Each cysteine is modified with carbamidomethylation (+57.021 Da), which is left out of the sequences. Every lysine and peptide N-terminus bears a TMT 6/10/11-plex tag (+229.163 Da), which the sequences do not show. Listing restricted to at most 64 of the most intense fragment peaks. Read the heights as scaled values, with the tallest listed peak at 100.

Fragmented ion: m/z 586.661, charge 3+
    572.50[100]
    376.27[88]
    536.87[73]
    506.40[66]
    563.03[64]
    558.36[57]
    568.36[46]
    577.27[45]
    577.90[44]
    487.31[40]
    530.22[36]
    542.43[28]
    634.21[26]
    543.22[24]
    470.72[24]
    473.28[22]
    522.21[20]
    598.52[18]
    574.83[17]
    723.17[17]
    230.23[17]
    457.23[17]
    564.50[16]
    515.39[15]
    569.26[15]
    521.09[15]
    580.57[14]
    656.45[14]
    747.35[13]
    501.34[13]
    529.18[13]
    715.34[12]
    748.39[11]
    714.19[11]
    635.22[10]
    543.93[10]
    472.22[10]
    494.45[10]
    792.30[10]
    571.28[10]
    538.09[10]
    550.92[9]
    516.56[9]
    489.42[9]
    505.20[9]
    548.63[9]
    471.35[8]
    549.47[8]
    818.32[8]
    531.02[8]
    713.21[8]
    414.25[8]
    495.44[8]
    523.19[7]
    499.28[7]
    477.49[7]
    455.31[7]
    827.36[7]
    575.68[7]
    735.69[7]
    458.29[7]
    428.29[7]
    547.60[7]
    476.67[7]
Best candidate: ALGGGLELALACDLR
ID confidence: 60%
Other candidates: ALGGGLELALACDIR, 20%
These differ only by I and L, which have the same mass.
Peak identities (first sequence): [(634.21, "y5"), (747.35, "y6"), (818.32, "y7"), (471.35, "b3"), (827.36, "b7"), (470.72, "b8 2+"), (506.40, "b9 2+"), (598.52, "b11 2+"), (563.03, "b10 2+ or y4"), (635.22, "y5 iso1")]

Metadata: The sample material stems from Rattus norvegicus. Conditions of this sample: strain: Han Wistar (RjHan:WI); time: 12 weeks on diet; diet: CDAA and CSAA animals mixed in one TMT plex. Proteolytic enzyme: trypsin. Peptides were fragmented with CID and the spectra were recorded on Orbitrap Fusion Lumos. The fragment scans are low resolution (about ±0.5 m/z).